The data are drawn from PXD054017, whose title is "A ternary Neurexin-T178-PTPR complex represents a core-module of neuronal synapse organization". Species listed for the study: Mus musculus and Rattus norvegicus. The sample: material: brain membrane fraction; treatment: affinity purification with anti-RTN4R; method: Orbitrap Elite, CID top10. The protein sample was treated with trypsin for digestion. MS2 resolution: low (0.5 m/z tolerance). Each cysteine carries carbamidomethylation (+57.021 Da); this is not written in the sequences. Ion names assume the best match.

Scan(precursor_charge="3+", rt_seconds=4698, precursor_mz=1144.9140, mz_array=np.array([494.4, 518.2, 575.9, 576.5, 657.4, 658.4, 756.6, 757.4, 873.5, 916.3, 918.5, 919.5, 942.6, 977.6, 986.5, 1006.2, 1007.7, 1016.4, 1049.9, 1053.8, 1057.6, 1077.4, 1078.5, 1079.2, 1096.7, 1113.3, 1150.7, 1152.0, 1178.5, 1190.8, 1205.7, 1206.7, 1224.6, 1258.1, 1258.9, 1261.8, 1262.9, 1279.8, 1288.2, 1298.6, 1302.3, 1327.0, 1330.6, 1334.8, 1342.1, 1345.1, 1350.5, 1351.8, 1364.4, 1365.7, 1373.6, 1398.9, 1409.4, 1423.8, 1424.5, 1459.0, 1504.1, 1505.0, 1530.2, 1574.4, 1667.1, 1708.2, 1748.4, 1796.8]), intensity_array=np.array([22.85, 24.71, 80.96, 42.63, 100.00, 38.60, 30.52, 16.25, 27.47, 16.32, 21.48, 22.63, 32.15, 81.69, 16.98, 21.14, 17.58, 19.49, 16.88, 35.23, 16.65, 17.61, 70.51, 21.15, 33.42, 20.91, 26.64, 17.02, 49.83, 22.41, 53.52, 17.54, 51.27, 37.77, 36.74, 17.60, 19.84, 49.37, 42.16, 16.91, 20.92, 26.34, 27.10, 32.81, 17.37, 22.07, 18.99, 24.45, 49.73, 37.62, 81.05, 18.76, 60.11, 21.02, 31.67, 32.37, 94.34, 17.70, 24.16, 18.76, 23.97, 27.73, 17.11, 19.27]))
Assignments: y7 = 657.4, y8 = 756.6, y11 = 1053.8, y12 = 1150.7, y12(2+) = 575.9, y23(2+) = 1178.5, y24(2+) = 1258.1, b4 = 518.2, b7 = 918.5, b20(2+) = 1190.8, y13-NH3 = 1261.8, y14-H2O = 1423.8, b8 or b18(2+) = 1078.5, y7 iso1 = 658.4, y8 iso1 = 757.4
Best hit: (+27.99)-TIQFVDWCPTGFKVGINYQPPTVVPGGDLAK
Certainty: possible, 40%